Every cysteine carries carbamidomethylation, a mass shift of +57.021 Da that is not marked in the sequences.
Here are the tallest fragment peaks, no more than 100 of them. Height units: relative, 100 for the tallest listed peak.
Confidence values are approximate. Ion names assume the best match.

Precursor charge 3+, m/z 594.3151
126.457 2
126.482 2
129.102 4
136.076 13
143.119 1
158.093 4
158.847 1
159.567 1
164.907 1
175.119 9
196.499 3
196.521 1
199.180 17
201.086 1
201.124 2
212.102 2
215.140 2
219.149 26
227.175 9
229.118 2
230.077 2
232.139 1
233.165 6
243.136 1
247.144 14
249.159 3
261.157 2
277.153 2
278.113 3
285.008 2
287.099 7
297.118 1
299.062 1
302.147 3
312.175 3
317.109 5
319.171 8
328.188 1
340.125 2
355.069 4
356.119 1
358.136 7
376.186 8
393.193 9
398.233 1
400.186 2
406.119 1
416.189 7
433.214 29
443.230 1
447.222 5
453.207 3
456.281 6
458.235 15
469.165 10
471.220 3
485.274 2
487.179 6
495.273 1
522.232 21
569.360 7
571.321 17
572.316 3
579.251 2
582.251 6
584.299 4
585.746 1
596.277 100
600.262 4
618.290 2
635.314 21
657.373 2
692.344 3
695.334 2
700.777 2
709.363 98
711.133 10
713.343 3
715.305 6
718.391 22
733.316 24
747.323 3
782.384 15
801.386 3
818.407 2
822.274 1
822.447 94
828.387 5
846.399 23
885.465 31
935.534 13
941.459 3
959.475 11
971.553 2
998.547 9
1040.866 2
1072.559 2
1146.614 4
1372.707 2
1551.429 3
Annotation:
mz,ion
175.119,y1 +R
232.139,y2 +G
319.171,y3 +S
433.214,y4 +N
596.277,y5 +Y
709.363,y6 +I
822.447,y7 +I
935.534,y8 +I
247.144,b2 +FV
376.186,b3 +E
447.222,b4 +A
618.290,b7 +GGG
733.316,b8 +D
846.399,b9 +L
959.475,b10 +I
1072.559,b11 +I
158.093,y1-NH3
302.147,y3-NH3
416.189,y4-NH3
579.251,y5-NH3
692.344,y6-NH3
1146.614,y10-NH3
715.305,b8-H2O
828.387,b9-H2O
941.459,b10-H2O
219.149,a2
818.407,a9
199.180,internal LI-CO
201.086,internal EA
201.124,internal VE-CO
227.175,internal LI
229.118,internal VE
230.077,internal GGD
249.159,internal IY-CO
277.153,internal IY
278.113,internal YN
287.099,internal GGGD
136.076,immonium Y
Interpretation: FVEAGGGDLIIIYNSGR (confidence 99%)
PTMs: none
Molecular formula: C80H125N21O25
Calculated mass: 1779.9155 Da
Bond coverage: 13 of 16
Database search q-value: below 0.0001
Protein: TIM-barrel domain-containing protein (SMACR_01552, A0A8S9A5B7)
Residues: 37-53
Species: Sordaria macrospora
Observed mass: 1779.923 Da
Stretches of unproven order: F1-V2
Probable second peptide in the scan: KLDVISNDLFIEAM(ox)R, charge 3, m/z 593.98; its peaks: y3 393.193, b4 456.281, y4 522.232, y5 635.314, y6 782.384, b8 885.465, b9 998.547

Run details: Sampled organism(s): Sordaria macrospora. Conditions of this sample: strain: R19027 (wild type); genotype: wild type; genome: PRJNA391581; material: mycelium; time: 7 days; medium: BMM liquid medium; method: trypsin digestion, pH 8. The proteins had been digested by trypsin.